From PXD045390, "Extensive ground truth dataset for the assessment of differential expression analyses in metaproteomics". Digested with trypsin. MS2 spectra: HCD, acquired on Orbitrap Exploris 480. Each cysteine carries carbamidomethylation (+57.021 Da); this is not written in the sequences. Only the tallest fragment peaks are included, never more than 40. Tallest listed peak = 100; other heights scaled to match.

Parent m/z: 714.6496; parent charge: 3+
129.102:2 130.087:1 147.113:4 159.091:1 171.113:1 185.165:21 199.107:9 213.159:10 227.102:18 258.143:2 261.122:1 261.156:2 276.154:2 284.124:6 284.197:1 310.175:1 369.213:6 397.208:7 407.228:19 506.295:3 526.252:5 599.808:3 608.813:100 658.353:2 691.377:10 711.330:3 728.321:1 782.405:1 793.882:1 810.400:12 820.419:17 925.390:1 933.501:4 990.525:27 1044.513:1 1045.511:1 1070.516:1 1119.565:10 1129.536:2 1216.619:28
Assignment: QSNHEGTLVDWFHEADEK - toss-up
Measured neutral mass: 2140.927 Da
What each peak is: 147.113 is y1+; 276.154 is y2+; 728.321 is y6+; 129.102 is y1-H2O+; 130.087 is y1-NH3+; 258.143 is y2-H2O+; 925.390 is b16-NH3++; 159.091 is Imm-W
Probable second peptide in the scan: LVPEGIEGQVPYK/2 at m/z 714.89, with 213.159 is b2+; 310.175 is y2+; 407.228 is y3+; 506.295 is y4+; 691.377 is y6+; 820.419 is y7+; 933.501 is y8+; 990.525 is y9+; 1119.565 is y10+; 1216.619 is y11+